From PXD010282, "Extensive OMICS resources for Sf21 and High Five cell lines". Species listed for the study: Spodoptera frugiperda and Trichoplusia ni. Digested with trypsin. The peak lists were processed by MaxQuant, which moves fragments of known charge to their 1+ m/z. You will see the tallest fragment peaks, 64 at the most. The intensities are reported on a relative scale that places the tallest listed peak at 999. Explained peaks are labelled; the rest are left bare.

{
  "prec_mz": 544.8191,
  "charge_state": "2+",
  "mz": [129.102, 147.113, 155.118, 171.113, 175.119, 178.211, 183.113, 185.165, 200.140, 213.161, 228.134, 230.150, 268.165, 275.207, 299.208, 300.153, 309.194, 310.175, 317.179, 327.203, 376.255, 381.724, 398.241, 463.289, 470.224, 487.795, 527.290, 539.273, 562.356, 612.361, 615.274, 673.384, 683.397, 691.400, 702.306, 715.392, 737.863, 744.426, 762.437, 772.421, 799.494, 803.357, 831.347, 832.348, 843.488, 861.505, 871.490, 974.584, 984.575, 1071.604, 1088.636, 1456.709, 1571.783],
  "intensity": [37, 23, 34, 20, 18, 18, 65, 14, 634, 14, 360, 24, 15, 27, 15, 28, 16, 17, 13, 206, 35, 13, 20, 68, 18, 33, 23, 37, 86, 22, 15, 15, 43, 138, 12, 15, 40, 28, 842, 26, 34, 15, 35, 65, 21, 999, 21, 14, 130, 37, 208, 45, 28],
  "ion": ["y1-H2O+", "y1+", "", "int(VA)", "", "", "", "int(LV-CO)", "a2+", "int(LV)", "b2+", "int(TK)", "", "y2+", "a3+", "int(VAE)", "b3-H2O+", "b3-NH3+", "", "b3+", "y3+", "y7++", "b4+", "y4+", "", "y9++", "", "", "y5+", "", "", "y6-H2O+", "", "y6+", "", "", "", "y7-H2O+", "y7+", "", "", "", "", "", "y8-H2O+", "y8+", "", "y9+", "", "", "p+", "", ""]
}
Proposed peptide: NLVAEVSTKK
How sure: firm, 99%
PTMs: none
Chemical formula: C47H85N13O16
Monoisotopic mass: 1087.6237 Da
Bond coverage: 9 of 9
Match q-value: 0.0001
From protein: Beta-galactosidase (LOC113504558, A0A7E5WQU6)
Residues: 853-862
Organism: Trichoplusia ni
Stretches of unproven order: none